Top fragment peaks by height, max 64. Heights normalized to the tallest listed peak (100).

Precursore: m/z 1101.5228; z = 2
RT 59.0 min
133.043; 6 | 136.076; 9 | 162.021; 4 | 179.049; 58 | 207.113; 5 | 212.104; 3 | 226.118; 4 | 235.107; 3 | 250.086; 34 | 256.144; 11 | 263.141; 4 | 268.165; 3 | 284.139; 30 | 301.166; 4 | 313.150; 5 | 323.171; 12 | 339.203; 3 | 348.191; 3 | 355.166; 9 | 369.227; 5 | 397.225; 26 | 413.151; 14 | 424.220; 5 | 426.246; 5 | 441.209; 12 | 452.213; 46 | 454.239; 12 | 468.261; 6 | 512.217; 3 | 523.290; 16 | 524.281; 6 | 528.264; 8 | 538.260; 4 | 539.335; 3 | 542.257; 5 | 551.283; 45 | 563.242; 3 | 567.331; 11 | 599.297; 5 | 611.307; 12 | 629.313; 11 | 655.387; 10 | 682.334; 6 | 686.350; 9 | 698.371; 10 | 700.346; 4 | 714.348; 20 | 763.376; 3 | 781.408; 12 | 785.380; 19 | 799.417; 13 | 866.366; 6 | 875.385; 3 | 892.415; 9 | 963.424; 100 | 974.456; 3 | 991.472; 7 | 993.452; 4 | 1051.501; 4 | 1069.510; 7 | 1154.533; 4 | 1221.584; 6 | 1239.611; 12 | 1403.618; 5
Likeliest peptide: VAPWIMTPNTQPPQEVYAC[+57.0215] (0.98)
Modifications: carbamidomethylation on C19 | Chemical formula: C99H148N24O29S2 | Calculated mass: 2201.0285 Da | Mass error: +1.1 ppm | Share of listed intensity explained: 76% | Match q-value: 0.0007 | Measured neutral mass: 2201.031 Da | Specificity: one end was not made by the enzyme
Peak identities: 133.043 immonium C(cam), 136.076 immonium Y, 179.049 y1, 207.113 int. YA-CO, 212.104 int. PN, 226.118 int. QP, 235.107 int. YA, 250.086 y2, 256.144 int. PW-CO, 263.141 int. VY, 268.165 b3, 284.139 int. PW, 313.150 int. TPN, 323.171 int. QPP, 397.225 int. PWI, 413.151 y3, 424.220 int. TQPP, 441.209 int. PNTQ, 452.213 int. PPQE, 454.239 b4, 468.261 int. APWI, 512.217 y4, 528.264 int. PWIM, 538.260 int. PNTQP, 539.335 a5, 551.283 int. PPQEV, 567.331 b5, 629.313 int. PWIMT, 698.371 b6, 714.348 int. PPQEVY, 781.408 b7-H2O, 799.417 b7, 866.366 y7, 963.424 y8, 1239.611 b11, 1403.618 y12

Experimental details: The proteins had been digested by trypsin. The measurements used Q Exactive as the mass spectrometer and HCD for fragmentation.